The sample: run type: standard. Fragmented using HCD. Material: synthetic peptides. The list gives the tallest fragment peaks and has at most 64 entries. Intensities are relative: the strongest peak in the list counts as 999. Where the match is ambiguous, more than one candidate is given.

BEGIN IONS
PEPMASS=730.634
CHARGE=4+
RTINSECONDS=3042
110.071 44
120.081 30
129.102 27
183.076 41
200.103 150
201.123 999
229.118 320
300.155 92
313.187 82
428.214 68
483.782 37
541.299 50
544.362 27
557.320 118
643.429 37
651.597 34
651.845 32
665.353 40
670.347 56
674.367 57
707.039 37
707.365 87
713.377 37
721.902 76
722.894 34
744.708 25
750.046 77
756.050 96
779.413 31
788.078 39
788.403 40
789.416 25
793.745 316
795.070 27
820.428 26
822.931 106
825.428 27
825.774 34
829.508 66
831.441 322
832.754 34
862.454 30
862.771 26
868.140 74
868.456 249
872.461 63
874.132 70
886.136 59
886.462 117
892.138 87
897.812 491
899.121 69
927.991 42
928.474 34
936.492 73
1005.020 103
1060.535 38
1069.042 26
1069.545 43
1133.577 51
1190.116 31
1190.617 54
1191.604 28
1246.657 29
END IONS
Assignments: 544.362 y4, 643.429 y5 +V, 829.508 y6 +W, 483.782 y7^2 +H, 557.320 y8^2 +F, 665.353 y10^2 +TD, 721.902 y11^2 +L, 779.413 y12^2 +D, 822.931 y13^2 +S, 872.461 y14^2 +V, 936.492 y15^2 +Q, 1005.020 y16^2 +H, 670.347 y16^3, 1069.042 y17^2 +Q, 1133.577 y18^2 +E, 756.050 y18^3, 1190.116 y19^2 +L, 793.745 y19^3, 1246.657 y20^2 +L, 831.441 y20^3, 874.132 y21^3 +Q, 897.812 y22^3 +A, 229.118 b2 +DI, 300.155 b3 +A, 428.214 b4 +Q, 541.299 b5 +L, 129.102 y1-H2O, 713.377 y11-NH3^2, 927.991 y15-NH3^2, 1060.535 y17-NH3^2, 201.123 a2, 200.103 int(AQ), 313.187 int(IAQ), 110.071 imm H, 120.081 imm F, 1069.545 y17^2 iso1, 1190.617 y19^2 iso1
Suggested sequence: DIAQLLEQHQVSDLTDFHWVRQLK
Estimated probability: 0.99
Competing matches: n/a
Modifications: none
Elemental formula: C131H203N37O39
Theoretical neutral mass: 2918.5039 Da
Cleavages seen: 18 of 23
Measured neutral mass: 2918.507 Da
Order not fixed by the main ion series: D1-I2, T15-D16, R21-K24